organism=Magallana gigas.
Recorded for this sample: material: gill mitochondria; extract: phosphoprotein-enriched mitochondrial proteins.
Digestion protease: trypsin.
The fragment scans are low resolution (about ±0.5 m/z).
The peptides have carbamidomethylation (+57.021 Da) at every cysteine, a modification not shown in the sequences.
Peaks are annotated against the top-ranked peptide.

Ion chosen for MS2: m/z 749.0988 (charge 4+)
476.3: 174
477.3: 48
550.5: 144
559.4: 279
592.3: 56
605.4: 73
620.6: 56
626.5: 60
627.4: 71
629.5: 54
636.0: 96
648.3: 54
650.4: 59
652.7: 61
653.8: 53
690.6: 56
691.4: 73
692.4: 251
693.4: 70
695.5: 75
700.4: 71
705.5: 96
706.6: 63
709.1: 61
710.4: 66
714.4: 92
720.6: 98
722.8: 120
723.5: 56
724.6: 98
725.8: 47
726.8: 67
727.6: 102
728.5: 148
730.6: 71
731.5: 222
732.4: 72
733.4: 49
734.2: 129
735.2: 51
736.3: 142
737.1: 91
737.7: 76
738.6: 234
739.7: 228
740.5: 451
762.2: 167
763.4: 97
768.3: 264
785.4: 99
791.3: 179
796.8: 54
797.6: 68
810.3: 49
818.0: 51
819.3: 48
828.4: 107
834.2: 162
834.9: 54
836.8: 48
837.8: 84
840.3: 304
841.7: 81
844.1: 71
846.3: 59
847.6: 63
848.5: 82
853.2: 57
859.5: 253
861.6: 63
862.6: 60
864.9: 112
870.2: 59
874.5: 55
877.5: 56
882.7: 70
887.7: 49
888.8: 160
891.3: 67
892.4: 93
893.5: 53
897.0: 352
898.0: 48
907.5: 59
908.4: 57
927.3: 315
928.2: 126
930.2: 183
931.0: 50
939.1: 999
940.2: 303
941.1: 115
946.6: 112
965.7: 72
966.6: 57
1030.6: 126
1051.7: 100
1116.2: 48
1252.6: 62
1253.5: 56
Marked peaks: 476.3 (y4); 605.4 (y5 +E); 692.4 (y6 +S); 892.4 (y8 +EA); 559.4 (y10++ +PQ); 946.6 (y26+++); 888.8 (b16++); 939.1 (b17++ +T); 1051.7 (b19++ +PQ); 768.3 (b21+++ +EA); 840.3 (b23+++ +SE); 897.0 (b25+++ +GI); 477.3 (y4 13C); 693.4 (y6 13C); 893.5 (y8 13C)
Top candidate: RLDLPEGNDGWQAHDATPQEASEGIMR (prob. 99%)
PTMs: none | Formula: C125H193N39O45S | Share of listed intensity explained: 29% | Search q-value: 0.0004 | Protein match: Protein-glutamine gamma-glutamyltransferase K (CGI_10001021, K1QEF9) | Location: 199-225 | Species: Magallana gigas | Observed mass: 2992.366 Da